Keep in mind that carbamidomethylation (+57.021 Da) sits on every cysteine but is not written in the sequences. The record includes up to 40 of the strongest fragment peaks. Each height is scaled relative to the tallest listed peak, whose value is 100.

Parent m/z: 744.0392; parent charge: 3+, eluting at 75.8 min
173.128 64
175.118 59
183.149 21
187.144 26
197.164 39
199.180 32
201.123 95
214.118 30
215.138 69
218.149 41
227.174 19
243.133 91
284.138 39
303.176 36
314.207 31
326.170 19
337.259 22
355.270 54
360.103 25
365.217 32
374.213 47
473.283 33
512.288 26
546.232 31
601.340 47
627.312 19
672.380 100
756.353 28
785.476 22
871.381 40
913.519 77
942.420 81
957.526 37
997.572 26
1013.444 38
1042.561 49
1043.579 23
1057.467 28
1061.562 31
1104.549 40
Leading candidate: IEISDEDTATLEGLAAQVAGAR (90%)
Chemical formula: C93H156N26O37
Intensity explained: 40%
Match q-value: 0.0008
Observed mass: 2229.096 Da
Peaks accounted for: 175.118 [y1] | 215.138 [a2] | 243.133 [b2] | 303.176 [y3] | 360.103 [int. DED] | 374.213 [y4] | 473.283 [y5] | 601.340 [y6] | 672.380 [y7] | 913.519 [y10] | 1042.561 [y11] | 1057.467 [b10-H2O]
Another precursor seems to contribute: KLLPWFDGM(ox)LAADEDFFAK, charge 3, m/z 744.03; its peaks: 218.149 [y2] | 355.270 [b3] | 365.217 [y3] | 512.288 [y4] | 627.312 [y5] | 756.353 [y6] | 871.381 [y7] | 942.420 [y8] | 1104.549 [b9]

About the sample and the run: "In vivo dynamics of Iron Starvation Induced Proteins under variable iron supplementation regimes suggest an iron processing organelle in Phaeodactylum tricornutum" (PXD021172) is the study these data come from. Taxon: Phaeodactylum tricornutum. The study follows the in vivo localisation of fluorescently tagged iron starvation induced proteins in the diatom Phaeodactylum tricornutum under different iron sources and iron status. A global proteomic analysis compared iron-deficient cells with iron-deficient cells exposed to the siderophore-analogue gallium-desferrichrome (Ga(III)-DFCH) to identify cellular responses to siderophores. Conditions of this sample: material: cells. Digestion of the proteins employed trypsin. The peptides were measured on Q Exactive Plus.